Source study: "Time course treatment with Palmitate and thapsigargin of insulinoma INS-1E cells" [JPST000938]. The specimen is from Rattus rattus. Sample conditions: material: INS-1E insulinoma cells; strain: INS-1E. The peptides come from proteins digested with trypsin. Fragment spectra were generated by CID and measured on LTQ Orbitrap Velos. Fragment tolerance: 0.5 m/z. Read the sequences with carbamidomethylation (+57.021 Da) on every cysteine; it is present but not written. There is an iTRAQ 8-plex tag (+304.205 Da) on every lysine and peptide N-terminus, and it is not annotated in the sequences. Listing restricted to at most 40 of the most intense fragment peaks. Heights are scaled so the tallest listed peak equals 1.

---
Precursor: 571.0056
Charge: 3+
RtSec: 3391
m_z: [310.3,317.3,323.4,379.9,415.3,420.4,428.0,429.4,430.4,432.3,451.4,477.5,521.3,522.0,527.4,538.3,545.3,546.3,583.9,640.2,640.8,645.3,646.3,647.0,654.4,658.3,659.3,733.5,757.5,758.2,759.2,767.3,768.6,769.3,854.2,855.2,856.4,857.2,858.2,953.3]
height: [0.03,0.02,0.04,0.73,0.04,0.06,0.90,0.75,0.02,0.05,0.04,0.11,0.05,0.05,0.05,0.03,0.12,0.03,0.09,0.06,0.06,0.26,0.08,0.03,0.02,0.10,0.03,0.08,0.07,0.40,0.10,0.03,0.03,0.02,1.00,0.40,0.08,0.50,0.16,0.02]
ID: DPQLVPVLIDAAR
P(correct): 99%
Modified residues: only the fixed ones
Theoretical neutral mass: 1709.9983 Da
Precursor mass error: -1.9 ppm
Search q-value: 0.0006
Measured neutral mass: 1709.995 Da
Ion assignments:
317.3: y3
432.3: y4
545.3: y5
658.3: y6
757.5: y7
854.2: y8
428.0: y8++
645.3: b3
758.2: b4
857.2: b5
429.4: b5++
583.9: b8++
733.5: b11++
477.5: y9++ or b6++
546.3: y5 isotope
659.3: y6 isotope
759.2: b4 isotope
855.2: y8 isotope
858.2: b5 isotope